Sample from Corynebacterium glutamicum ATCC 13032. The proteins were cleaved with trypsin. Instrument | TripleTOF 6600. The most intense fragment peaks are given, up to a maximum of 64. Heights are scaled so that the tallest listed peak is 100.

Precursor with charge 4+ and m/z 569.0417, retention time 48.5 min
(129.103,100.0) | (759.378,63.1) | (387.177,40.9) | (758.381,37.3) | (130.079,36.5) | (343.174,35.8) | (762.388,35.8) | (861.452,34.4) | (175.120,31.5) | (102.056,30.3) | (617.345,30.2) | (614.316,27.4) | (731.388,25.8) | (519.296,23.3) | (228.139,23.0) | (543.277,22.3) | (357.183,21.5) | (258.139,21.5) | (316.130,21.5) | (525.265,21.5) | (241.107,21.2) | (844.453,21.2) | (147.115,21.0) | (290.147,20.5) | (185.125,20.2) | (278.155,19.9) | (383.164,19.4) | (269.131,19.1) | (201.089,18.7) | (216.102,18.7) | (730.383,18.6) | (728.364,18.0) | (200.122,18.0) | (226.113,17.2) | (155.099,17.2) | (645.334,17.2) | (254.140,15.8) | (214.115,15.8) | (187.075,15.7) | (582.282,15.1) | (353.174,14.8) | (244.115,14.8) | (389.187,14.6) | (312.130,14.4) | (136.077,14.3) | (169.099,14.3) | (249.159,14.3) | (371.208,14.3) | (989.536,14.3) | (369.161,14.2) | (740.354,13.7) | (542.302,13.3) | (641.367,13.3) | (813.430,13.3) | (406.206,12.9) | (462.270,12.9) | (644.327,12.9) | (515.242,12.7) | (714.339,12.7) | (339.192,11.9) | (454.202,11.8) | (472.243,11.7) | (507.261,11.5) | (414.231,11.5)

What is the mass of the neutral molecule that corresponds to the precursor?
2272.138 Da [(m/z − 1.00728) × 4].

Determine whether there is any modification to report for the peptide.
No.

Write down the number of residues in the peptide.
It contains 21 residues.

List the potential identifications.
VKDAEAAQEAAEAKVNELQMK
Estimated probability: 99%

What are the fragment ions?
147.115	y1 +K
278.155	y2 +M
406.206	y3 +Q
519.296	y4 +L
762.388	y6 +NE
861.452	y7 +V
989.536	y8 +K
644.327	y18^3
414.231	b4
543.277	b5 +E
614.316	b6 +A
343.174	b7^2 +A
129.103	y1-H2O
389.187	y3-NH3
525.265	b5-H2O
102.056	immonium E

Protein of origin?
Serine--tRNA ligase (serS, Q8NLP6), residues 81 to 101.